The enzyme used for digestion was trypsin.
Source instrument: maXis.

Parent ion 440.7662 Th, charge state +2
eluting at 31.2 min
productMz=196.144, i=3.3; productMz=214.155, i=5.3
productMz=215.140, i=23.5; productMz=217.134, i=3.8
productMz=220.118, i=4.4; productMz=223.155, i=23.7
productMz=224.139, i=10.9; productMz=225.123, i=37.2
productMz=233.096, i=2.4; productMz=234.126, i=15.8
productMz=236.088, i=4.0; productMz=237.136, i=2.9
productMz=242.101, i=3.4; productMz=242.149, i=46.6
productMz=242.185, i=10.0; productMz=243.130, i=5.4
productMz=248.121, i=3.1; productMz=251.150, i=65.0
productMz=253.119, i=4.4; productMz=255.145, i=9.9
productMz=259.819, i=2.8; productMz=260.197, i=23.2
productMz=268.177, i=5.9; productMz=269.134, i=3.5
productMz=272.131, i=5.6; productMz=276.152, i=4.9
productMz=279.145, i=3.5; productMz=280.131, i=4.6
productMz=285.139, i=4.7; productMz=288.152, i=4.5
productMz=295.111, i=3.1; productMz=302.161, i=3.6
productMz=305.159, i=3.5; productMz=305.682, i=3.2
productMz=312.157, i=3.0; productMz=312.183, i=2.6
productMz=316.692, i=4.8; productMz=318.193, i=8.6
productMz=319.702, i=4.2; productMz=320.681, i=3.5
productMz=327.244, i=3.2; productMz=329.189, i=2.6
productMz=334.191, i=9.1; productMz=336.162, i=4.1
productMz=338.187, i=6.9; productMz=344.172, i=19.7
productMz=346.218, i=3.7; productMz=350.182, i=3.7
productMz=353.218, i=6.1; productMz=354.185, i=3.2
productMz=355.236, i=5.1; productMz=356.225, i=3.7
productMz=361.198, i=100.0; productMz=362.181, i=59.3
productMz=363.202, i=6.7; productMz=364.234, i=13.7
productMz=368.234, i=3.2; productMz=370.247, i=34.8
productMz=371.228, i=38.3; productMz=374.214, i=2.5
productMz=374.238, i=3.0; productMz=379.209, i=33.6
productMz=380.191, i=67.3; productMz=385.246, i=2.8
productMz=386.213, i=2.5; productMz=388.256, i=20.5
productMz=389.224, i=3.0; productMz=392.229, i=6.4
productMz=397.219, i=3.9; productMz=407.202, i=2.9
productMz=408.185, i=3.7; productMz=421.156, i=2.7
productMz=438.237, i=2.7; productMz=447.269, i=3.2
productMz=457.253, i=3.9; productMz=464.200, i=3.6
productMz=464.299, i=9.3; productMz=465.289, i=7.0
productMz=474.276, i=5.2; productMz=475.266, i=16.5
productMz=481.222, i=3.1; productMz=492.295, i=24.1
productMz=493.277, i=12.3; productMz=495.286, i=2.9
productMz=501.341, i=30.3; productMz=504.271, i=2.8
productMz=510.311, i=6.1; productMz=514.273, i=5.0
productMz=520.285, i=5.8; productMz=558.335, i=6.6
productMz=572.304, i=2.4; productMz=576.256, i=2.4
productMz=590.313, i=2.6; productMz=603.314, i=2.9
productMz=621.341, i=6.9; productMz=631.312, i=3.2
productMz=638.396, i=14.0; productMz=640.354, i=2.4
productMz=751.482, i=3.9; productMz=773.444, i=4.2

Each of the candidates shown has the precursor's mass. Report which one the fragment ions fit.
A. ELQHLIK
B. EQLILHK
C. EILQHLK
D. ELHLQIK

D

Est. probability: 0.95
Fragment matches: 215.140 [a(2)] | 225.123 [b(2)-H2O] | 242.185 [y(2)-H2O] | 243.130 [b(2)] | 260.197 [y(2)] | 302.161 [b(5)-H2O 2+] | 319.702 [y(5) 2+] | 355.236 [int. LQI] | 362.181 [b(3)-H2O] | 364.234 [int. LHL] | 370.247 [y(3)-H2O] | 371.228 [y(3)-NH3] | 379.209 [int. HLQ] | 380.191 [b(3)] | 388.256 [y(3)] | 475.266 [b(4)-H2O] | 492.295 [int. LHLQ] | 493.277 [b(4)] | 501.341 [y(4)] | 603.314 [b(5)-H2O] | 621.341 [b(5)] | 638.396 [y(5)] | 751.482 [y(6)]